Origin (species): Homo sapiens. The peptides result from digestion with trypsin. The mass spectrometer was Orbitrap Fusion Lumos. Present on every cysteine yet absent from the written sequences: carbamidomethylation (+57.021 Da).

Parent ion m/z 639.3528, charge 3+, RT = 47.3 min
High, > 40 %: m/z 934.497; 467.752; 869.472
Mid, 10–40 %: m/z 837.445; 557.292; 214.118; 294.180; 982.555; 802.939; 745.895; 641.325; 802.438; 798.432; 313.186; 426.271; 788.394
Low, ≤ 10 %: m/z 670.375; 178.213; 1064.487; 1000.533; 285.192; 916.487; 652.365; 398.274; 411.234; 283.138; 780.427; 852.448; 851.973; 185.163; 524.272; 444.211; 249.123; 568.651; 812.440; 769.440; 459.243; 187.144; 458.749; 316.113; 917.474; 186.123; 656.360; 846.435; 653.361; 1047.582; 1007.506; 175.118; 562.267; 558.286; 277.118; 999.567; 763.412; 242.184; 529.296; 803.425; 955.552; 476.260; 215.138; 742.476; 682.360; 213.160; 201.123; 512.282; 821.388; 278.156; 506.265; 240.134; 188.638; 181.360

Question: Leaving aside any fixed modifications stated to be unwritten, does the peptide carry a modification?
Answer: No, none to report.

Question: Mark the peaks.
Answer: 294.180 -> y2 +FK, 524.272 -> y4 +TE, 652.365 -> y5 +K, 780.427 -> y6 +Q, 837.445 -> y7 +G, 934.497 -> y8 +P, 467.752 -> y8++, 1047.582 -> y9 +L, 745.895 -> y13++, 802.438 -> y14++ +L, 851.973 -> y15++ +V, 214.118 -> b3 +GGV, 313.186 -> b4 +V, 426.271 -> b5 +L, 798.432 -> b8 +KED, 869.472 -> b9 +A, 982.555 -> b10 +L, 506.265 -> y4-H2O, 916.487 -> y8-H2O, 917.474 -> y8-NH3, 458.749 -> y8-H2O++, 459.243 -> y8-NH3++, 852.448 -> b9-NH3, 802.939 -> b16-H2O++, 803.425 -> b16-NH3++, 186.123 -> a3, 285.192 -> a4, 398.274 -> a5, 185.163 -> int(VL-CO), 213.160 -> int(VL), 242.184 -> int(LK), 249.123 -> int(EF-CO), 277.118 -> int(EF), 283.138 -> int(PGQ), 316.113 -> int(EDA), 411.234 -> int(PGQK), 444.211 -> int(KEDA), 512.282 -> int(PGQKT), 641.325 -> int(PGQKTE)

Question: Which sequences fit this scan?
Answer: GGVVLKEDALPGQKTEFK
Estimated probability: 99%
Lower-ranked matches: none close

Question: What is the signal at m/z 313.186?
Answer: That peak, m/z 313.186, is b4: the first 4 residues (GGVV), charge 1+.

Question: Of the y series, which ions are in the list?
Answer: y2, y4, y5, y6, y7, y8, y9, y13, y14 and y15.

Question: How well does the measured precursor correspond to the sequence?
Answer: The calculated value is m/z 639.3544, and the resulting error is -2.6 ppm.